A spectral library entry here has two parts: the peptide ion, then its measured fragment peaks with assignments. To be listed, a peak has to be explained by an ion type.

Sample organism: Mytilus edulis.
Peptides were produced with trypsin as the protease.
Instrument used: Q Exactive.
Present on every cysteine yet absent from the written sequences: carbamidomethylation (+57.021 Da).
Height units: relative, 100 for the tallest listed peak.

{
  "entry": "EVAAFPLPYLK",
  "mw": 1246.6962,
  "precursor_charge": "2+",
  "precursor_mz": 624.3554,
  "mz": [520.311, 201.123, 730.447, 282.144, 120.080, 261.123, 229.117, 374.206, 877.515, 260.196, 1019.589, 300.154, 353.181, 183.148, 233.127, 211.143, 147.112, 948.550, 129.102, 471.259, 136.075, 633.394, 102.055, 211.107, 371.193, 584.343, 245.128, 130.086, 365.727, 423.259, 143.081, 308.196, 242.185, 217.133, 143.118, 171.112, 290.149, 358.211, 242.149],
  "intensity": [100, 67, 60, 46, 41, 28, 22, 22, 21, 19, 19, 17, 14, 13, 13, 11, 10, 10, 9, 8, 8, 8, 8, 7, 6, 6, 5, 5, 5, 4, 4, 4, 4, 3, 3, 3, 3, 3, 3],
  "annotation": ["y4", "a2", "y6", "b3-H2O", "imm. F", "internal PY", "b2", "internal LPY", "y7", "y2", "y9", "b3", "b4-H2O", "internal PL-CO", "internal PY-CO", "internal PL", "y1", "y8", "y1-H2O", "internal PLPY", "imm. Y", "y5", "a1", "b2-H2O", "b4", "internal PLPYL", "internal FP", "y1-NH3", "y6^2", "y3", "internal AA", "internal PLP", "y2-H2O", "internal FP-CO", "internal VA-CO", "internal VA", "internal AAF", "internal FPL", "internal VAA"]
}
Match confidence: very strong